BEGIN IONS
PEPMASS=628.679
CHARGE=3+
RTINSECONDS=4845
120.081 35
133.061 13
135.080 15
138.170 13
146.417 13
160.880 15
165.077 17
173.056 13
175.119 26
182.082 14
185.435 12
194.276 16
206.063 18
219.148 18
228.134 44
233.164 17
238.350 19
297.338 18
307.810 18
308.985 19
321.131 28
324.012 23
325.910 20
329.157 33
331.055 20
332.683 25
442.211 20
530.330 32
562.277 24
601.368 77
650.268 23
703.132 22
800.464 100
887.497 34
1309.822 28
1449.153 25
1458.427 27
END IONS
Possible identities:
1) VQLTAAQGDLSGAAALLER [90%]
Formula: C80H138N24O28
Monoisotopic mass: 1883.0112 Da
From protein: Thioredoxin (THSYN_08495, A0A2K8U5X0)
Organism: Candidatus Thiodictyon
Precursor neutral mass: 1883.015 Da
Order not fixed by the main ion series: V1-Q2, L3-L10, G12-A14, L16-E18
Annotation: [(800.46, "y(8)"), (601.37, "y(5)"), (228.13, "b(2)"), (887.50, "y(9)"), (530.33, "y(4)"), (175.12, "y(1)")]

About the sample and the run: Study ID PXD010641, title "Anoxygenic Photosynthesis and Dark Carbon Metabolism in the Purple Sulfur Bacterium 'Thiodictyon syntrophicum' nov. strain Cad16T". Sampled organism(s): Candidatus Thiodictyon syntrophicum str. Cad16. The sample: strain: Cad16T; genome: GCA_002813775.1; material: cells from in situ dialysis bag culture; medium: autotrophic Pfennig's medium II; setting: Lake Cadagno chemocline, in situ. Enzymatic digestion was performed using trypsin. For these measurements the instrument was Q Exactive and fragmentation was done by HCD.